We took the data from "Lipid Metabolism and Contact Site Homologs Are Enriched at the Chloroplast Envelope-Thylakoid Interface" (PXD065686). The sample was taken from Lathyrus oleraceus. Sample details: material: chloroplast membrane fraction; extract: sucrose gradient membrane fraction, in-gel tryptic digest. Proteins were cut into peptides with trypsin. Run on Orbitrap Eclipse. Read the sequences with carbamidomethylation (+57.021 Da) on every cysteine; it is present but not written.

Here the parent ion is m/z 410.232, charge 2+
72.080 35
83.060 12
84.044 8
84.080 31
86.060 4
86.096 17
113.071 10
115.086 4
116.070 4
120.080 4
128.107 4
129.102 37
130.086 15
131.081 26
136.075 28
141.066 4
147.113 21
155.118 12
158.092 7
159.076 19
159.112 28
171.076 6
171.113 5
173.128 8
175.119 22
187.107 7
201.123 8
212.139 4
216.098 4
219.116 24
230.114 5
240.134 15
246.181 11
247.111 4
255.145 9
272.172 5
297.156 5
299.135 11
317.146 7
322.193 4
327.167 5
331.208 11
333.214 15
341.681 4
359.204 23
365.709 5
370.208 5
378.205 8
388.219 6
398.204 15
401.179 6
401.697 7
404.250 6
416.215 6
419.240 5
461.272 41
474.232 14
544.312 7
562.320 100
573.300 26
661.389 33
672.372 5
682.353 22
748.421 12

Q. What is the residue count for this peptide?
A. 9 amino acid residues.

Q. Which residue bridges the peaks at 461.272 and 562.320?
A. They sit 101.048 apart, and that matches threonine (T) (residue mass 101.048).

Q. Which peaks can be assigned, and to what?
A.
ion	m/z
y1 +K	147.11
y2 +V	246.18
y3 +S	333.21
y4 +A	404.25
y5 +G	461.27
y6 +T	562.32
y7 +V	661.39
y8 +S	748.42
b2 +AS	159.08
b5 +VTG	416.22
y1-H2O	129.10
y1-NH3	130.09
y6-H2O	544.31
y7-H2O 2+	322.19
y8-H2O 2+	365.71
b2-H2O	141.07
b3-H2O	240.13
b5-H2O	398.20
a2	131.08
a5	388.22
SV-CO internal	159.11
VT-CO internal	173.13
SV internal	187.11
VT internal	201.12
GAS internal	216.10
TGA internal	230.11
TGAS internal	317.15
immonium V	72.08
immonium K-NH3	84.08

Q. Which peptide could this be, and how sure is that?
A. {"ASVTGASVK": "99%"}

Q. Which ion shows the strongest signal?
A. Ion y6 is the peak at m/z 562.320: the last 6 residues (TGASVK), charge 1+.